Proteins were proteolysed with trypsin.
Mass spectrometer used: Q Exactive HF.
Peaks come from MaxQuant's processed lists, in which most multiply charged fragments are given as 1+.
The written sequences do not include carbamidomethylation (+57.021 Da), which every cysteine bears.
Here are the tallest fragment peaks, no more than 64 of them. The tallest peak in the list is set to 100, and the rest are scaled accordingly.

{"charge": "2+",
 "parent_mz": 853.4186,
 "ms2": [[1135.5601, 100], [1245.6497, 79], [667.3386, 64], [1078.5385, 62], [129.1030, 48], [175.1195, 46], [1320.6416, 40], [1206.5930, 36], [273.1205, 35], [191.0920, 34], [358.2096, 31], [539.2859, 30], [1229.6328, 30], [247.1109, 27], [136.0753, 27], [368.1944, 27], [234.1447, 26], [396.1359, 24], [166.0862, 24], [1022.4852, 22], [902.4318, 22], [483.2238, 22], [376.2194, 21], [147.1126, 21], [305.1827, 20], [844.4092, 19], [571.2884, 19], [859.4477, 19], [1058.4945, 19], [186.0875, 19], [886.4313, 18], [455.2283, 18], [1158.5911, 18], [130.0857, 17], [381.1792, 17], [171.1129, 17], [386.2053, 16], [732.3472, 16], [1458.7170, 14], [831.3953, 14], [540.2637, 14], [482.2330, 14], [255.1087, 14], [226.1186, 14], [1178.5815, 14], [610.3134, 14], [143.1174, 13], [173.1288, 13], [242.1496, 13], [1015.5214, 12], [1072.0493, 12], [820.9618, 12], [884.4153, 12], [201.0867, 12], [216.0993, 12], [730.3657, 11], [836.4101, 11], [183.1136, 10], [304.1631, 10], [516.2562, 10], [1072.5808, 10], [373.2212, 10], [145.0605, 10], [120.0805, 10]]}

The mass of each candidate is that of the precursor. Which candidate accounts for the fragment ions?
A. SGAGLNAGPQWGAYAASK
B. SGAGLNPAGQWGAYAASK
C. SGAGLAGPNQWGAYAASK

The answer is A.

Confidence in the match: 99%
What each peak is:
129.10: y1-H2O
130.09: y1-NH3
136.08: imm Y
143.12: internal GL-CO
145.06: b2
147.11: y1
171.11: internal GL
186.09: internal NA
216.10: b3
226.12: internal PQ
234.14: y2
242.15: internal AGL
255.11: b4-H2O
273.12: b4
305.18: y3
358.21: y4-H2O
368.19: b5-H2O
376.22: y4
386.21: b5
482.23: b6-H2O
483.22: b6-NH3
539.29: y5
571.29: b7
610.31: y6
667.34: y7
836.41: y8-NH3
844.41: precursor-H2O^2+
1022.49: b11-NH3
1078.54: y10
1135.56: y11
1206.59: y12
1320.64: y13